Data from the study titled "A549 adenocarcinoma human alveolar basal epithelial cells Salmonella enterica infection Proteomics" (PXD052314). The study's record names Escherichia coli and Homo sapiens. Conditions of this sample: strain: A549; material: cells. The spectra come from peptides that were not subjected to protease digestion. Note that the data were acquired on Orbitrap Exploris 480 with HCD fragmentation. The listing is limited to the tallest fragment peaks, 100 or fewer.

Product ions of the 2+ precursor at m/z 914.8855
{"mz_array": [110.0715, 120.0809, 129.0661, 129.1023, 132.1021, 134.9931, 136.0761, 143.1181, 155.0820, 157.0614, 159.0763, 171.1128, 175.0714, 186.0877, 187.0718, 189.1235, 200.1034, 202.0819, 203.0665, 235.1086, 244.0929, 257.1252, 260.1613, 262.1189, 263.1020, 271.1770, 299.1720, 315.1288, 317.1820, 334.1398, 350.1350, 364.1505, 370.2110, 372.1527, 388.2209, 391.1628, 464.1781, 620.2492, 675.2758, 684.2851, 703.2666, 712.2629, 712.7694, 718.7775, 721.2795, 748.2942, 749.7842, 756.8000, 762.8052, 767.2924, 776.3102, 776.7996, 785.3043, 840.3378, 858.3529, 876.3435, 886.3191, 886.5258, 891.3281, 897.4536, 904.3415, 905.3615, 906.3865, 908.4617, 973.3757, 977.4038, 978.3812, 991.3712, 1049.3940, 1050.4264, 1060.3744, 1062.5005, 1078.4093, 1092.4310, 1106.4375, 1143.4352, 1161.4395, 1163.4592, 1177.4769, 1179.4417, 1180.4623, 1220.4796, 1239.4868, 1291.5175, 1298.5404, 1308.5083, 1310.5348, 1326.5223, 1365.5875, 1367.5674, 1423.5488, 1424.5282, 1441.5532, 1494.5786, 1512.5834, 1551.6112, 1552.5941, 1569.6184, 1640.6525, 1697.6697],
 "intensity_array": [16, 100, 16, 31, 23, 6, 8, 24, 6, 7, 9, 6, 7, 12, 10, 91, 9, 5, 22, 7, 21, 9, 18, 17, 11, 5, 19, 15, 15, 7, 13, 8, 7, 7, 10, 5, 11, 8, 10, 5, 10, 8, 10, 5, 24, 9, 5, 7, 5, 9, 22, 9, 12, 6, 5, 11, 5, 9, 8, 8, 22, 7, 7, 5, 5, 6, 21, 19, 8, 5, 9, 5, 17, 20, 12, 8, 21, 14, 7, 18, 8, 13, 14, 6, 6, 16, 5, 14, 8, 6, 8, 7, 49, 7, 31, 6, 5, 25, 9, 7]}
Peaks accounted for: 110.0715 = Imm-H | 120.0809 = Imm-F | 129.0661 = AG internal | 132.1021 = y1 | 159.0763 = DA-28 internal | 171.1128 = y2-18 | 175.0714 = a2 | 186.0877 = GAG internal | 187.0718 = DA internal | 189.1235 = y2 | 200.1034 = AGA internal | 202.0819 = NS internal | 203.0665 = b2 | 235.1086 = DF-28 internal | 244.0929 = DAG internal | 257.1252 = AGAG internal | 260.1613 = y3 | 262.1189 = FN internal | 263.1020 = DF internal | 299.1720 = y4-18 | 315.1288 = DAGA internal | 317.1820 = y4 | 334.1398 = FDA internal | 350.1350 = b3 | 364.1505 = TFD internal | 388.2209 = y5 | 391.1628 = FDAG internal | 464.1781 = b4 | 712.7694 = b13-17^2 | 721.2795 = b13^2 | 748.2942 = b14-17^2 | 756.8000 = b14^2 | 767.2924 = b7 | 776.3102 = b15-18^2 | 776.7996 = b15-17^2 | 785.3043 = b15^2 | 840.3378 = b17-18^2 | 876.3435 = a8 | 904.3415 = b8 | 973.3757 = b9-18 | 991.3712 = b9 | 1062.5005 = y11 | 1078.4093 = b10 | 1161.4395 = b11-18 | 1179.4417 = b11 | 1308.5083 = b12-18 | 1326.5223 = b12 | 1365.5875 = y14 | 1423.5488 = b13-18 | 1424.5282 = b13-17 | 1441.5532 = b13 | 1494.5786 = b14-18 | 1512.5834 = b14 | 1551.6112 = b15-18 | 1552.5941 = b15-17 | 1569.6184 = b15 | 1640.6525 = b16 | 1697.6697 = b17
Match: SDFNSDTHSSTFDAGAGI
Estimated probability: 99%
Chemical formula: C76H109N21O32; Theoretical neutral mass: 1827.7548 Da; Mass error: +0.9 ppm; Explained intensity: 71%; Source protein: Glyceraldehyde-3-phosphate dehydrogenase (GAPDH, P04406); Position in protein: 284-301; Protein's organism: Homo sapiens; Order not fixed by the main ion series: S1-D2, S5-T7